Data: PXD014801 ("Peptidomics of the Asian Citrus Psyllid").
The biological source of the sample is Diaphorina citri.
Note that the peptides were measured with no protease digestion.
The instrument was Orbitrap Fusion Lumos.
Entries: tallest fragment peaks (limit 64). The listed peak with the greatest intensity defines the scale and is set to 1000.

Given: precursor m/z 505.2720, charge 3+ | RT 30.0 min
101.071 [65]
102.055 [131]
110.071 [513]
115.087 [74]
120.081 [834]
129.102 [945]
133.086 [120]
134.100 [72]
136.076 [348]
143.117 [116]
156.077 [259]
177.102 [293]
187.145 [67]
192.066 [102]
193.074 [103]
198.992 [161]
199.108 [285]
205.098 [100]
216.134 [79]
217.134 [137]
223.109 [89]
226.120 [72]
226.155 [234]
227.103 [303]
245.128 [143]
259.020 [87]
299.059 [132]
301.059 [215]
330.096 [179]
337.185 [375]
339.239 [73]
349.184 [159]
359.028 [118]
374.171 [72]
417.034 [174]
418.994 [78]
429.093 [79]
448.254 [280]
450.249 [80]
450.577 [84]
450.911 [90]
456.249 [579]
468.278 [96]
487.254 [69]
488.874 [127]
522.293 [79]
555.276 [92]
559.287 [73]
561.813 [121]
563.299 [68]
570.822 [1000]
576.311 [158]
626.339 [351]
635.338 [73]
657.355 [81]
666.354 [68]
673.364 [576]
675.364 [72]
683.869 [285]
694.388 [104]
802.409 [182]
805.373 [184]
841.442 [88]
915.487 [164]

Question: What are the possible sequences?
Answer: FPEPKIEPQVSRS, probability 0.99

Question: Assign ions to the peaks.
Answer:
349.184: y3
448.254: y4
576.311: y5
673.364: y6
337.185: y6^2+
802.409: y7
915.487: y8
522.293: y9^2+
570.822: y10^2+
635.338: y11^2+
683.869: y12^2+
456.249: y12^3+
245.128: b2
374.171: b3
841.442: b7
559.287: y5-17
561.813: y10-18^2+
626.339: y11-18^2+
675.364: y12-17^2+
694.388: b6-18
217.134: a2
199.108: internal PE-28
226.120: internal PQ
226.155: internal PK
227.103: internal PE
339.239: internal PKI
468.278: internal EPKI
101.071: Imm-Q
102.055: Imm-E
120.081: Imm-F